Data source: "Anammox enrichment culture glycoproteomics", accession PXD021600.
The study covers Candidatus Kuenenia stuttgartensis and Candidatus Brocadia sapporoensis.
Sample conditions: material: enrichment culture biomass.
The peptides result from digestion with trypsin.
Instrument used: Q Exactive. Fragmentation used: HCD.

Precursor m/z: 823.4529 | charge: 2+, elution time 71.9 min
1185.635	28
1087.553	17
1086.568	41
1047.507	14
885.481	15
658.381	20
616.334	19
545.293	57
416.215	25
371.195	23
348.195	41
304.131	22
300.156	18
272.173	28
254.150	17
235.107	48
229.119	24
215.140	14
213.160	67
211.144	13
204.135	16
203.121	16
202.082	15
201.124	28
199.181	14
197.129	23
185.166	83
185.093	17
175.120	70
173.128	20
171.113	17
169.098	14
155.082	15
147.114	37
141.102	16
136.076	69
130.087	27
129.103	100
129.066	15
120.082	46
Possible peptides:
- AYLIVGSGPAGITAAER - 0.90
Modifications: none; Formula: C73H120N20O23; Monoisotopic mass: 1644.8835 Da; Bond coverage: 6 of 16; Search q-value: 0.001; Source protein: Putative NADH oxidase (BPHG, Q1Q017); Position in protein: 4-20; Organism: Kuenenia stuttgartiensis; Precursor neutral mass: 1644.891 Da; Residues the ladder does not order: A1-Y2, G6-G8, P9-E16
Annotation:
175.120  y1
136.076  Imm-Y
235.107  b2
348.195  b3
1086.568  y12
1185.635  y13
885.481  y9
202.082  int. GSG